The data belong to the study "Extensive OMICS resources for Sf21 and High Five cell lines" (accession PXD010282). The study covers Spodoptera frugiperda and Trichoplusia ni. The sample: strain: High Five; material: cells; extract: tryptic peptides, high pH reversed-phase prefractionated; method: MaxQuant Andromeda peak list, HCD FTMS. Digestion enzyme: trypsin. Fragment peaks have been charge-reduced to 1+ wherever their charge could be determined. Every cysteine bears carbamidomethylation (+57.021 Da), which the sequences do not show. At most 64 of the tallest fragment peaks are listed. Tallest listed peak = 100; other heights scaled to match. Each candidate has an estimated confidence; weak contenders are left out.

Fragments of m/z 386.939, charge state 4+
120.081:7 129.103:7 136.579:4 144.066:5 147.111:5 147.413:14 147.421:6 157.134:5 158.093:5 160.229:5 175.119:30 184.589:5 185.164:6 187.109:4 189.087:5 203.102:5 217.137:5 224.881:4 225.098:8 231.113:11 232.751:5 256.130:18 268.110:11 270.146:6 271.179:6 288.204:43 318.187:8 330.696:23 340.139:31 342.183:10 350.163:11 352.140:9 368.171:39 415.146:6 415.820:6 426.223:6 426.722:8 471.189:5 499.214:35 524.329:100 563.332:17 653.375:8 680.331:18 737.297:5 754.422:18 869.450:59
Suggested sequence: MFHM[Oxidation]LDTEHVLR, toss-up, 55%; alternatively M[Oxidation]FHMLDTEHVLR, toss-up, 45%
Localization is not certain.
Neutral mass: 1543.727 Da
Assigned peaks, taking the likeliest candidate: [(175.119, "y1"), (288.204, "y2"), (524.329, "y4"), (653.375, "y5"), (754.422, "y6"), (869.450, "y7"), (158.093, "y1-NH3"), (271.179, "y2-NH3"), (318.187, "y5-H2O++"), (426.223, "y7-H2O++"), (499.214, "b4-CH4SO"), (120.081, "Imm-F")]